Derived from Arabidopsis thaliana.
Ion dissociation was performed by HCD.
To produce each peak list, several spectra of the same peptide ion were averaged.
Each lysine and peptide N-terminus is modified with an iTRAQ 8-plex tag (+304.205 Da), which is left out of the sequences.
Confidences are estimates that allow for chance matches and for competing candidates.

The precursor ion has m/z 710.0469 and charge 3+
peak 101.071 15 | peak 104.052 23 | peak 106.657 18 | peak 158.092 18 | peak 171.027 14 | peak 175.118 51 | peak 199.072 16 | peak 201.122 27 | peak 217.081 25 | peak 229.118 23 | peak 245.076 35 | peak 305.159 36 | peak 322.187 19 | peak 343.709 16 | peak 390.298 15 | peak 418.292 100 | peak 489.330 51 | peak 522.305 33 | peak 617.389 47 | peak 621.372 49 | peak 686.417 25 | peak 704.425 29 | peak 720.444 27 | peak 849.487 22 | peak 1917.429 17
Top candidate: LAQSMSELDEVVTVFR
Match confidence: very high
Formula: C86[13C]7H154N23[15N]O30S; Cleavages seen: 10 of 15; Protein: Peptide chain release factor APG3, chloroplastic (APG3, Q8RX79); Residues: 90-105; Taxon: Arabidopsis thaliana; Residues the ladder does not order: M5-D9, T13-V14
Peak identities: y_1 at 175.118, y_2 at 322.187, y_4 at 522.305, y_5 at 621.372, y_6 at 720.444, y_7 at 849.487, b_1 at 418.292, b_2 at 489.330, b_3 at 617.389, b_4 at 704.425, y_1-NH3 at 158.092, y_2-NH3 at 305.159, b_4-H2O at 686.417, a_1 at 390.298, internal SE-H2O at 199.072, internal VT at 201.122, internal SE at 217.081, internal LD at 229.118, internal DE at 245.076, Imm-Q at 101.071, Imm-M at 104.052